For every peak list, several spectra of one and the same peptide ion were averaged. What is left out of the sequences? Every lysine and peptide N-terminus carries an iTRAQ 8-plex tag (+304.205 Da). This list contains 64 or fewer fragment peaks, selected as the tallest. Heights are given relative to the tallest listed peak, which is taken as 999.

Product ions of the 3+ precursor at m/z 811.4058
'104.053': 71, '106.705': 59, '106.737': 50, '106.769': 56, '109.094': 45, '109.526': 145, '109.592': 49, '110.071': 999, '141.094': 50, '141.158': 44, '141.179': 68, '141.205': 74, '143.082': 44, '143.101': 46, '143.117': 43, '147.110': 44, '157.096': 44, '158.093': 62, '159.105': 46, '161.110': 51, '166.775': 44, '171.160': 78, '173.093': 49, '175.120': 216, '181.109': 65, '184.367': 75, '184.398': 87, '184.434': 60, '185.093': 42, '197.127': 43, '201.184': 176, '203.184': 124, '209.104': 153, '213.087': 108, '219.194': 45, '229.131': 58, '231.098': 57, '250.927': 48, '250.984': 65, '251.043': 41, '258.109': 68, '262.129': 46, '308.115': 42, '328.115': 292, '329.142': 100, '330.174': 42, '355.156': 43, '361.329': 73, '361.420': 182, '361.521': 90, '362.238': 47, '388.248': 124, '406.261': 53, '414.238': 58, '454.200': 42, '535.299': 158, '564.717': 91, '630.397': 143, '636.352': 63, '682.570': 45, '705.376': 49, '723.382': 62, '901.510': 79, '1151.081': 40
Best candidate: TETSPDDVGGMHAAEGILTAR
Estimated confidence: 0.90
Mods: only the fixed ones
Monoisotopic mass: 2431.1956 Da
Intensity explained: 44%
Cleavages seen: 7 of 20
Source protein: Pyruvate, phosphate dikinase 1, chloroplastic (PPDK, O23404)
Position in protein: 519-539
Residues the ladder does not order: P5-H12, A13-E15, G16-A20
Ion assignments: y1 (175.120), y6 (630.397), y9 (901.510), b1 (406.261), b2 (535.299), b3 (636.352), b4 (723.382), y1-NH3 (158.093), y2-NH3 (229.131), y3-NH3 (330.174), b4-H2O (705.376), internal AEG (258.109), internal PDD (328.115), internal DVGG (329.142), imm(M) (104.053), imm(H) (110.071)

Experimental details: The sample is from Arabidopsis thaliana. The experiment used HCD for fragmentation.